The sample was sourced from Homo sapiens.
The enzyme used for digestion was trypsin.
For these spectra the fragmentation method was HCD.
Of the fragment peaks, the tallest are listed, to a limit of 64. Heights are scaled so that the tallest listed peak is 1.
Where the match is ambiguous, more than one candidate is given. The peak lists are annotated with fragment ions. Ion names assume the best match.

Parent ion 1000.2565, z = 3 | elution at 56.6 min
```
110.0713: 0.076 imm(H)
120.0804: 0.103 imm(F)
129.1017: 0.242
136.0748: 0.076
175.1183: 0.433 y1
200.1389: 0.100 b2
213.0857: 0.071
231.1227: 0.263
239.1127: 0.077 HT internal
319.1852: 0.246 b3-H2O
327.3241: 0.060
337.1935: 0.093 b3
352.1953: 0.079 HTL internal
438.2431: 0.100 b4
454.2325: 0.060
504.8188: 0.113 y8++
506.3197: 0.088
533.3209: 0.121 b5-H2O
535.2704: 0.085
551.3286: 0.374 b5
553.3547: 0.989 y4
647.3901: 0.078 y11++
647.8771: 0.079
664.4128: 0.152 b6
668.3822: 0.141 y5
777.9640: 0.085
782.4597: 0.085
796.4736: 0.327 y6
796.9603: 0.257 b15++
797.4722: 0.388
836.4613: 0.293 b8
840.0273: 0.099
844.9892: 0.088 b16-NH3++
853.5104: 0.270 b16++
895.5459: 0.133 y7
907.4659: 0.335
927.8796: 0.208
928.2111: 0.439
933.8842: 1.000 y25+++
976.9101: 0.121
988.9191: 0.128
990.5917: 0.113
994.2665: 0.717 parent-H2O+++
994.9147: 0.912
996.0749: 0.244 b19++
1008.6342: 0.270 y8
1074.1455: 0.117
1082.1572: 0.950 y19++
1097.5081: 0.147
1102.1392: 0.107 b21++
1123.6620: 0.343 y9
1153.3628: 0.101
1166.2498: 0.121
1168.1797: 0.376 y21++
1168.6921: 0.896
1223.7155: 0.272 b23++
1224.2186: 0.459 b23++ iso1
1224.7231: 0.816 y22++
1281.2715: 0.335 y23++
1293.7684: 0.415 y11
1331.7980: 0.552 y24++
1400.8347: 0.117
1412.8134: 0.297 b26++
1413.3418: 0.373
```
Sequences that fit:
#1 AKHTLIGDIRGIGLFIGIDLVKDHLKR [99%]
PTMs: none
Molecular formula: C137H232N40O35
Error: -4.2 ppm
From protein: Ethanolamine-phosphate phospho-lyase (ETNPPL, Q8TBG4)
Location: 352-378
Organism: Homo sapiens
Measured neutral mass: 2997.748 Da
Order not shown by the fragments: A1-K2, G7-D8, I9-F15, G17-I18, H24-K26